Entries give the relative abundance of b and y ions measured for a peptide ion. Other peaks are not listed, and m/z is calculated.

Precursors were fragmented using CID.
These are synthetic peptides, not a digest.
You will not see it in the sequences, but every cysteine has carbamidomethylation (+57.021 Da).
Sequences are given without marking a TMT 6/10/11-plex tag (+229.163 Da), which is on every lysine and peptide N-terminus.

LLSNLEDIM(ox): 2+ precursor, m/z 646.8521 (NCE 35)
'279.1373' '8.00' = y2
'343.2543' '8.00' = b1
'394.1642' '11.00' = y3
'456.3383' '8.00' = b2
'523.2068' '26.00' = y4
'543.3704' '7.00' = b3
'636.2909' '5.00' = y5
'657.4133' '7.00' = b4
'750.3339' '3.00' = y6
'770.4974' '45.00' = b5
'837.3658' '3.00' = y7
'899.5400' '34.01' = b6
'950.4500' '6.00' = y8
'1014.5669' '47.00' = b7
'1127.6510' '100.00' = b8

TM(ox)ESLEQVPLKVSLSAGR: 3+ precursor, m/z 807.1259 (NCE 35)
'628.8980' '100.00' = y10^2
'742.4615' '33.33' = y12^2
'1064.5132' '16.66' = b7
'1163.5815' '16.66' = b8
'1256.7888' '50.00' = y10

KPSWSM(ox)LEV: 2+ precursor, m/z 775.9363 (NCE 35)
'522.8157' '11.11' = b5^2
'587.4281' '55.57' = b1
'596.3334' '33.33' = b6^2
'652.8755' '50.00' = b7^2
'717.3968' '100.00' = b8^2
'957.5922' '5.55' = b4
'964.4445' '22.22' = y8

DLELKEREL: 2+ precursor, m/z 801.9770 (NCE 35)
'273.6477' '3.00' = y4^2
'345.1971' '23.00' = b1
'417.2456' '7.00' = y3
'452.2767' '1.00' = y5^2
'458.2812' '5.00' = b2
'508.8187' '9.00' = y6^2
'529.3365' '3.00' = b5^2
'546.2882' '2.00' = y4
'573.3400' '14.00' = y7^2
'587.3238' '14.00' = b3
'593.8578' '8.00' = b6^2
'629.8820' '100.00' = y8^2
'671.9084' '18.01' = b7^2
'700.4079' '5.00' = b4
'736.4297' '40.99' = b8^2
'903.5461' '6.00' = y5
'1016.6302' '15.00' = y6
'1057.6658' '3.00' = b5
'1145.6727' '5.00' = y7
'1186.7084' '11.00' = b6
'1258.7568' '10.00' = y8

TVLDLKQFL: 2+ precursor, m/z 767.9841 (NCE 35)
'331.2179' '15.00' = b1
'430.2863' '13.00' = b2
'496.8026' '14.00' = y6^2
'543.3704' '14.00' = b3
'553.3445' '9.00' = y7^2
'564.8733' '18.99' = b6^2
'602.8788' '14.00' = y8^2
'628.9026' '48.00' = b7^2
'658.3973' '100.00' = b4
'702.4368' '62.01' = b8^2
'771.4814' '2.00' = b5
'877.5709' '77.98' = y5
'992.5978' '21.00' = y6
'1105.6819' '17.00' = y7
'1128.7393' '3.00' = b6
'1204.7502' '17.00' = y8

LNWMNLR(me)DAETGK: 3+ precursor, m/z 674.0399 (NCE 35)
'188.6415' '1.00' = y1^2
'267.6761' '1.00' = y3^2
'343.2543' '31.01' = b1
'367.7159' '2.00' = y5^2
'376.2757' '26.00' = y1
'425.2294' '2.00' = y6^2
'433.2972' '35.01' = y2
'457.2972' '18.01' = b2
'510.2878' '8.00' = y7^2
'534.3448' '74.02' = y3
'566.8298' '7.00' = y8^2
'586.3340' '23.00' = b7^2
'623.8513' '12.00' = y9^2
'643.3765' '43.99' = b3
'643.8475' '100.00' = b8^2
'663.3875' '26.00' = y4
'679.3660' '2.00' = b9^2
'689.3715' '20.00' = y10^2
'734.4246' '62.01' = y5
'743.8873' '41.99' = b10^2
'774.4170' '24.00' = b4
'782.4112' '23.00' = y11^2
'794.4112' '8.00' = b11^2
'822.9219' '10.00' = b12^2
'839.4326' '91.02' = y12^2
'849.4515' '32.01' = y6
'888.4599' '37.01' = b5
'1001.5440' '27.00' = b6
'1019.5683' '7.00' = y7
'1132.6523' '3.00' = y8
'1171.6608' '2.00' = b7
'1286.6877' '3.00' = b8

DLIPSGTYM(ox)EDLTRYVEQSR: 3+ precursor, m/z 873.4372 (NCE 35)
'345.1971' '25.00' = b1
'390.2096' '25.00' = y3
'458.2812' '50.00' = b2
'571.3653' '75.00' = b3
'576.3120' '75.00' = y9^2
'633.8255' '25.00' = y10^2
'1024.4731' '100.00' = y17^2
'1115.0510' '25.00' = b17^2
'1137.5571' '50.00' = y19^2
'1222.5963' '25.00' = b19^2

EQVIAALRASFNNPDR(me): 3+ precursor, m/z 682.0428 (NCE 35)
'359.2128' '3.00' = b1
'401.2143' '2.00' = y3
'487.2714' '4.00' = b2
'515.2573' '2.00' = y4
'555.8453' '8.00' = b8^2
'586.3398' '8.00' = b3
'591.3638' '2.00' = b9^2
'629.3002' '3.00' = y5
'634.8798' '2.00' = b10^2
'637.8336' '1.00' = y11^2
'673.3522' '2.00' = y12^2
'699.4238' '5.00' = b4
'708.4141' '2.00' = b11^2
'729.8942' '4.00' = y13^2
'765.4355' '9.00' = b12^2
'770.4610' '6.00' = b5
'776.3686' '3.00' = y6
'779.4285' '3.00' = y14^2
'822.4570' '24.00' = b13^2
'841.4981' '7.00' = b6
'843.4577' '10.00' = y15^2
'863.4006' '6.00' = y7
'870.9833' '2.00' = b14^2
'928.4968' '100.00' = b15^2
'934.4377' '8.00' = y8
'954.5822' '2.00' = b7

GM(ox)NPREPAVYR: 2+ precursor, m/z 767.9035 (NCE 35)
'287.1917' '1.00' = b1
'338.1823' '4.00' = y2
'434.2271' '3.00' = b2
'437.2507' '3.00' = y3
'445.7458' '1.00' = y7^2
'465.7369' '3.00' = b6^2
'494.2722' '5.00' = y8^2
'508.2878' '4.00' = y4
'548.2700' '11.00' = b3
'549.7818' '2.00' = b8^2
'551.2936' '4.00' = y9^2
'599.3160' '4.00' = b9^2
'605.3406' '100.00' = y5
'624.8113' '2.00' = y10^2
'645.3228' '2.00' = b4
'680.8477' '14.00' = b10^2
'734.3832' '12.00' = y6
'801.4239' '5.00' = b5
'930.4665' '48.00' = b6
'987.5370' '14.00' = y8
'1098.5564' '1.00' = b8
'1101.5800' '2.00' = y9
'1197.6248' '3.00' = b9
'1360.6881' '18.01' = b10

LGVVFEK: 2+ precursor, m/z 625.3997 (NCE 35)
'343.2543' '37.01' = b1
'376.2757' '58.01' = y1
'400.2757' '43.99' = b2
'499.3441' '83.98' = b3
'505.3183' '28.00' = y2
'598.4125' '62.99' = b4
'652.3867' '79.00' = y3
'745.4810' '23.00' = b5
'751.4551' '98.00' = y4
'850.5236' '20.00' = y5
'874.5236' '41.99' = b6
'907.5450' '100.00' = y6

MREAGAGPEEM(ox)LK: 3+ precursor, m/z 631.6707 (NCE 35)
'245.1835' '3.00' = y2^2
'259.1595' '14.00' = b2^2
'318.7012' '6.00' = y3^2
'323.6808' '18.01' = b3^2
'359.1994' '8.00' = b4^2
'361.2107' '4.00' = b1
'376.2757' '66.99' = y1
'383.2225' '1.00' = y4^2
'387.7101' '7.00' = b5^2
'423.2287' '18.01' = b6^2
'447.7438' '3.00' = y5^2
'451.7394' '24.00' = b7^2
'489.3598' '52.00' = y2
'496.2702' '18.99' = y6^2
'500.2658' '20.00' = b8^2
'517.3118' '7.00' = b2
'524.7809' '18.01' = y7^2
'560.2995' '6.00' = y8^2
'564.7871' '100.00' = b9^2
'588.8102' '8.00' = y9^2
'624.3288' '6.00' = y10^2
'636.3952' '5.00' = y3
'646.3544' '4.00' = b3
'702.8261' '39.99' = b11^2
'717.3915' '6.00' = b4
'759.3681' '32.01' = b12^2
'765.4378' '26.00' = y4
'766.9006' '18.99' = y12^2
'774.4130' '11.00' = b5
'845.4501' '18.99' = b6
'894.4804' '6.00' = y5
'902.4716' '17.00' = b7
'991.5331' '5.00' = y6
'1048.5546' '4.00' = y7
'1119.5917' '3.00' = y8
'1128.5669' '9.00' = b9
'1176.6132' '2.00' = y9
'1247.6503' '4.00' = y10
'1257.6095' '4.00' = b10

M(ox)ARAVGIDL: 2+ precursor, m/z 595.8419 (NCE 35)
'247.1288' '3.00' = y2
'377.2056' '2.00' = b1
'387.7283' '2.00' = b5^2
'407.7427' '2.00' = y8^2
'416.2390' '1.00' = b6^2
'472.7811' '8.00' = b7^2
'516.3028' '3.00' = y5
'530.2946' '100.00' = b8^2
'774.4493' '1.00' = b5
'814.4781' '12.00' = y8
'944.5549' '2.00' = b7

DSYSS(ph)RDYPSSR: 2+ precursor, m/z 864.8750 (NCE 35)
'345.1971' '21.00' = b1
'362.6667' '1.00' = y6^2
'446.2358' '8.00' = y4
'567.7324' '2.00' = y9^2
'595.2925' '2.00' = b3
'609.2991' '100.00' = y5
'642.2608' '1.00' = b8^2
'649.2641' '1.00' = y10^2
'682.3245' '2.00' = b4
'690.7872' '2.00' = b9^2
'692.7801' '8.00' = y11^2
'724.3260' '7.00' = y6
'734.3032' '1.00' = b10^2
'777.8192' '2.00' = b11^2
'849.3229' '2.00' = b5
'880.4272' '2.00' = y7
'1005.4240' '4.00' = b6
'1120.4509' '48.00' = b7
'1134.4575' '1.00' = y9
'1283.5143' '8.00' = b8
'1384.5529' '21.00' = y11
'1554.6311' '1.00' = b11